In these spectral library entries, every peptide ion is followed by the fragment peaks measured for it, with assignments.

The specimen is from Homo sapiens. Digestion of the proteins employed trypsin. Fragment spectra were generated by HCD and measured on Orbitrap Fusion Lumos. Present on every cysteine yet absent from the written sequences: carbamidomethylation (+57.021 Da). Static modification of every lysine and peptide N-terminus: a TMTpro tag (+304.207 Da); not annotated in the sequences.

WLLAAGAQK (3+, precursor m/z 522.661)
115.087 2 int AA-CO
141.102 3
143.082 3 int AA
155.081 3
169.097 4
170.081 2
178.403 3
178.410 24
183.076 3
185.128 2 int LA
198.076 13
200.103 13 int AQ
226.163 4 y1^2
230.170 6
233.180 2
281.188 20
281.680 19 y2-NH3^2
288.695 9
290.193 6 y2^2
302.693 2
305.214 10 cleaved tag
308.193 2
317.199 3 y3-NH3^2
325.712 2 y3^2
345.217 2
359.235 17
366.751 2
367.252 5
388.288 6
394.753 27
430.272 4
450.317 3
451.320 82 y1
458.782 2
463.299 6 a1
475.320 2
490.823 3
491.294 30 b1
501.633 3
561.368 5 y2-H2O
562.352 32 y2-NH3
564.404 5
576.383 4 a2
579.379 38 y2
603.376 4
604.378 100 b2
635.441 3
636.445 3
650.416 10 y3
689.467 5 a3
690.411 4 y4-NH3
707.437 23 y4
716.461 3
717.462 84 b3
732.495 4
733.497 7
760.504 3 a4
778.474 10 y5
787.498 2
788.499 50 b4
849.511 4 y6
859.536 11 b5
916.557 16 b6
987.592 4 b7
Conf.: almost certain

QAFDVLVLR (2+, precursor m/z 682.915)
156.113 2
158.092 3 y1-NH3
175.119 28 y1
178.403 3
178.410 20
185.165 2
213.160 4
230.170 7
232.177 2
233.180 2
271.177 8 y2-NH3
288.203 5 y2
305.215 4 cleaved tag
334.140 2 int AFD
370.245 3 y3-NH3
383.707 5
387.272 3 y3
405.278 3 a1
433.208 2 int AFDV
433.241 6
433.274 15 b1
489.782 3
500.356 5 y4
504.311 8 b2
546.292 2
599.424 74 y5
645.360 2
651.379 4 b3
661.904 1
673.910 2 prec-H2O^2
674.402 4 prec-NH3^2
697.423 2 y6-NH3
714.451 5 y6
766.405 46 b4
837.480 2 a5
861.519 7 y7
865.474 29 b5
932.556 18 y8
978.557 26 b6
1043.588 2
1060.613 6
1077.625 13 b7
1117.634 2
1132.647 5
1135.657 14
1185.663 2
1186.658 7
1187.660 7
1189.668 4
1190.684 5
1191.677 6
1192.678 11
1202.687 17
1203.685 61
1204.684 80
1207.694 50
1208.698 61
1209.701 100
1231.679 3
1232.681 3
1233.683 4
1235.689 4
1236.692 4
1237.695 5
Conf.: almost certain

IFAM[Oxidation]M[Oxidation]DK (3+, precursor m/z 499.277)
110.071 3
120.081 8 imm F
138.055 3
149.515 3
149.524 5
149.528 7
149.531 4
149.534 3
149.537 11
149.540 19
149.544 20
149.547 15
149.551 8
149.556 6
149.560 6
149.563 4
149.572 3
173.055 3
178.406 21
178.413 7
187.107 6
230.170 7
233.180 3
288.082 10
305.214 19 cleaved tag
318.706 3
325.196 7 y3-CH4SO^2
335.169 4
357.194 4 y3^2
366.714 5
387.745 6
388.288 9
390.304 11 a1
418.299 33 b1
432.272 3
433.273 51
450.317 5
451.320 100 y1
456.611 16
477.944 4 prec-CH4SO^3
505.331 4
518.363 9
532.272 4
537.372 4 a2
545.355 3
546.358 74
550.389 14
565.367 43 b2
566.347 25 y2
576.332 3
608.410 5 a3
634.337 3
636.404 56 b3
649.384 14 y3-CH4SO
659.442 15
665.416 6
669.331 4
713.383 8 y3
716.463 3
719.442 5 b4-CH4SO
783.440 7 b4
831.492 3
837.464 13
946.517 17
Conf.: almost certain

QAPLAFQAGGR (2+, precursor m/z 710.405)
110.071 13
120.081 6 imm F
175.119 14 y1
178.406 62
178.412 23
230.170 19
232.176 5
233.180 6
286.677 22
300.675 20
305.214 13 cleaved tag
357.217 4
405.279 6 a1
414.240 6
418.299 6
420.242 6
433.273 31 b1
451.321 14
458.236 7
463.285 16
476.316 5 a2
499.296 4
504.311 19 b2
521.784 8
572.350 5
580.363 6
600.344 17
635.328 5 y6
635.840 12
654.344 6
678.359 5
678.393 6
678.895 72
701.894 12 prec-NH3^2
714.448 8 b4
766.442 4
785.484 14 b5
840.419 4
916.500 37 y9
932.553 6 b6
969.464 7
987.538 31 y10
1000.545 5
1060.614 5 b7
1115.592 6
1187.628 5
1190.636 10
1195.646 7
1196.644 10
1199.658 6
1201.662 12
1241.641 11
1245.654 6
1246.658 6
1247.657 10
1257.666 11
1258.665 65
1259.664 100
1262.675 46
1263.677 64
1264.682 92
1287.657 5
1291.674 5
1292.675 6
Conf.: almost certain

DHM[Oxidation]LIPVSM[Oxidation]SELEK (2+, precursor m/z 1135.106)
138.055 4
178.400 6
178.405 83
178.411 100
178.416 6
230.170 5
233.180 3
305.214 6 cleaved tag
406.262 4
420.242 22 b1
451.321 16 y1
519.347 4
529.306 9 a2
557.301 12 b2
580.363 8 y2
620.393 3
640.339 6 b3-CH4SO
663.397 2
693.448 7 y3
704.336 13 b3
725.428 3
753.422 22 b4-CH4SO
778.466 5
789.424 4 a4
817.420 22 b4
822.491 5 y4
831.491 3
838.510 8
849.502 7
866.506 40 b5-CH4SO
902.511 8 a5
909.521 7 y5
920.537 16
929.498 3
930.505 32 b5
966.542 2
992.562 5 y6-CH4SO
1033.622 10
1036.573 2
1062.103 4
1062.623 4 b7-CH4SO
1071.109 35
1079.590 8 y7-CH4SO
1094.102 7
1103.108 36 prec-CH4SO^2
1116.661 4
1120.596 3
1126.616 5 b7
1143.586 4 y7
1257.700 2
1275.712 59 y9-CH4SO
1321.694 3 y9-H2O
1339.710 35 y9
1388.797 6 y10-CH4SO
1501.878 3 y11-CH4SO
1690.892 2
1754.897 3 b13-CH4SO
1785.985 3 y13-CH4SO
1821.359 7
1886.371 4
1980.061 2
1981.090 5
1984.073 3
1985.099 5
Conf.: almost certain